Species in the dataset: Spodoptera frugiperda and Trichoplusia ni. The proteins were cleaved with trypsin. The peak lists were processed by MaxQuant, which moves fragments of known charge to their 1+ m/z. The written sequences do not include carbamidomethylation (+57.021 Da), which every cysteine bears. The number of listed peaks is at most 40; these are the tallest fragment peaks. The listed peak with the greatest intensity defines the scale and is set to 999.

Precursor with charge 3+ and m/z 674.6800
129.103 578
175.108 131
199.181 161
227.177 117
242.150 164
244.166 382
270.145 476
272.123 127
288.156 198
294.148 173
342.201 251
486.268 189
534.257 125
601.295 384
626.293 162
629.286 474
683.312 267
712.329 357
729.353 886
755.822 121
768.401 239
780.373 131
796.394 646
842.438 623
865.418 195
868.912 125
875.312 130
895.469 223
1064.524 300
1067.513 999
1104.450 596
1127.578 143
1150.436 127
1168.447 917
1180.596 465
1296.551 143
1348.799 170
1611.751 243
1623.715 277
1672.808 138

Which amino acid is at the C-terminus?
Lysine, symbol K.

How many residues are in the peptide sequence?
It has 19 residues.

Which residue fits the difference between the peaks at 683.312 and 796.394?
They sit 113.082 apart, and that matches leucine or isoleucine (L/I) (residue mass 113.084).

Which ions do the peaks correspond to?
1067.513: b11, 729.353: y6, 796.394: b8, 842.438: y7, 129.103: y1-H2O, 1180.596: b12, 601.295: y5, 244.166: y2, 712.329: y6-NH3, 683.312: b7, 342.201: internal DLL, 768.401: a8, 895.469: b9, 486.268: y4, 242.150: internal LQ, 626.293: b6, 199.181: internal LL-CO, 1127.578: y10, 175.108: a2, 272.123: b3-H2O, 534.257: b11 2+, 227.177: internal LL

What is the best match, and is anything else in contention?
TTSAHQGIVGDLLQDNQPK
How sure: 0.99

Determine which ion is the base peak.
The peak at m/z 1067.513 comes from b11, that is, the first 11 residues (TTSAHQGIVGD), charge 1+.

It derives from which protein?
phospholipase A2 (LOC113507792, A0A7E5X2A3, Trichoplusia ni), residues 256 to 274.

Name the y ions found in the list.
y2, y4, y5, y6, y7 and y10.